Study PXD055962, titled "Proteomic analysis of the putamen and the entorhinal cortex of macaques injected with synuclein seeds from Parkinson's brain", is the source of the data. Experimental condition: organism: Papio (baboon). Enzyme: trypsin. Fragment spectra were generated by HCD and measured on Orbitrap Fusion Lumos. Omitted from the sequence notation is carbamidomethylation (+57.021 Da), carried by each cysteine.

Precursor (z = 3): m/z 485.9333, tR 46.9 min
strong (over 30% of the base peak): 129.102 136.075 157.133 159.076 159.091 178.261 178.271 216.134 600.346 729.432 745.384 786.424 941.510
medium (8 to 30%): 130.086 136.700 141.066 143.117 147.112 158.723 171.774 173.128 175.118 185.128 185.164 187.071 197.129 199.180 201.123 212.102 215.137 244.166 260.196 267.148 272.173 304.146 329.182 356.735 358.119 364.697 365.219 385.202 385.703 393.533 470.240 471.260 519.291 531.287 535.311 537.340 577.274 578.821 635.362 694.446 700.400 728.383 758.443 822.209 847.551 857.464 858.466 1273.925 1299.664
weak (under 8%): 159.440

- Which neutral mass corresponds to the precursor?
  1454.778 Da, the result of (m/z minus 1.00728) times 3.

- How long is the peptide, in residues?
  Peptide length = 13 residues.

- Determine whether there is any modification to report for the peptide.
  No reportable modification.

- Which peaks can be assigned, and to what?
  y1 +K at 147.112; y2 +L at 260.196; y6 at 729.432; y6 2+ at 365.219; y8 +PD at 941.510; y8 2+ at 471.260; y9 2+ +K at 535.311; y10 2+ +S at 578.821; y11 2+ +L at 635.362; b2 +DA at 187.071; y1-H2O at 129.102; y1-NH3 at 130.086; a2 at 159.076; int(PCVI) at 470.240

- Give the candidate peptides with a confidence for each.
  DALSKPDPCVILK, 99%